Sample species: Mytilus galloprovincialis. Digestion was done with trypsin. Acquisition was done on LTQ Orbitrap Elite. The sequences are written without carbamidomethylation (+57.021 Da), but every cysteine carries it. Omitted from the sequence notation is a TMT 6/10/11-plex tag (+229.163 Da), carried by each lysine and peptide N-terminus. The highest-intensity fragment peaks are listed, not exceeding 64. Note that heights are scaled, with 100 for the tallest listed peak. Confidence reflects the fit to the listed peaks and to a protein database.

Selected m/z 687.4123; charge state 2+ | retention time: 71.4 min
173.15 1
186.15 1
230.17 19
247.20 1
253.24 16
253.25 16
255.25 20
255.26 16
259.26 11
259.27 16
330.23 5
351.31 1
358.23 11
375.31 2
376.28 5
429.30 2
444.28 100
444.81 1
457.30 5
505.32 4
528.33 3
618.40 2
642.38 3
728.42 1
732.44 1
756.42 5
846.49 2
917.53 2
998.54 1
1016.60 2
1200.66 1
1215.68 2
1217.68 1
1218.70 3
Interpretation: QVANNIEK
Chance of being right: 0.99
Alternatives: none
Modifications: only the fixed ones
Monoisotopic mass: 1372.8080 Da
Cleavages seen: 7 of 7
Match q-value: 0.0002
Protein match: Multifunctional fusion protein (MGAL_10B087432, A0A8B6HF71)
Location: 305-312
Stretches of unproven order: none
Ions assigned: [(230.17, "whole tag"), (330.23, "a1"), (358.23, "b1"), (376.28, "y1"), (429.30, "a2"), (457.30, "b2"), (505.32, "y2"), (528.33, "b3"), (618.40, "y3"), (642.38, "b4"), (728.42, "a5"), (732.44, "y4"), (756.42, "b5"), (846.49, "y5"), (917.53, "y6"), (998.54, "b7"), (1016.60, "y7")]